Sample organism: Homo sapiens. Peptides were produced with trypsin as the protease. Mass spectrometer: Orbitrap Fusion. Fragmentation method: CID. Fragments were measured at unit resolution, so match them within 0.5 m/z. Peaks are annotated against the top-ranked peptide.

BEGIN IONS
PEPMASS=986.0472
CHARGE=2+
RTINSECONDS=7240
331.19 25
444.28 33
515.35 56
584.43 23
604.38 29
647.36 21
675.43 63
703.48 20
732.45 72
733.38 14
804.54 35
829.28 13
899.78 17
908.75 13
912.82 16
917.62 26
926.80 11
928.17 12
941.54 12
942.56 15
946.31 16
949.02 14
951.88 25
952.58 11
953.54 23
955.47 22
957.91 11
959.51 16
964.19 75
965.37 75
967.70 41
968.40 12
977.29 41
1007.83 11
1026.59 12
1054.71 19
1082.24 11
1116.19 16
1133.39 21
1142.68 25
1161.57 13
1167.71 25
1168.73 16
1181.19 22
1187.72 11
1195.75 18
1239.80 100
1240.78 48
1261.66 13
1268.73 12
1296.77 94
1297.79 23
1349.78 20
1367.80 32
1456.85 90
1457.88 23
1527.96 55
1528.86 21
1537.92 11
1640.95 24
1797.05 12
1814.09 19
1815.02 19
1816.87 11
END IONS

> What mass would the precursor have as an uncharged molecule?
A neutral mass of 1970.080 Da follows from (m/z − 1.00728) × 2.

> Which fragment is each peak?
331.19 [b1]; 444.28 [b2]; 515.35 [b3]; 604.38 [y6]; 647.36 [a4]; 675.43 [b4]; 703.48 [y7]; 732.45 [b5]; 733.38 [b5 13C]; 804.54 [y8]; 917.62 [y9]; 977.29 [parent-H2O++]; 1026.59 [a8]; 1054.71 [b8]; 1142.68 [y11]; 1167.71 [b9]; 1168.73 [b9 13C]; 1239.80 [y12]; 1240.78 [y12 13C]; 1268.73 [b10]; 1296.77 [y13]; 1297.79 [y13 13C]; 1349.78 [b11-H2O]; 1367.80 [b11]; 1456.85 [y14]; 1457.88 [y14 13C]; 1527.96 [y15]; 1528.86 [y15 13C]; 1537.92 [b13]; 1640.95 [y16]; 1797.05 [b16]

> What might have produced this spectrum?
(tmt)-TIAC(cam)GPPQLTVGLTASR
Certainty: 0.99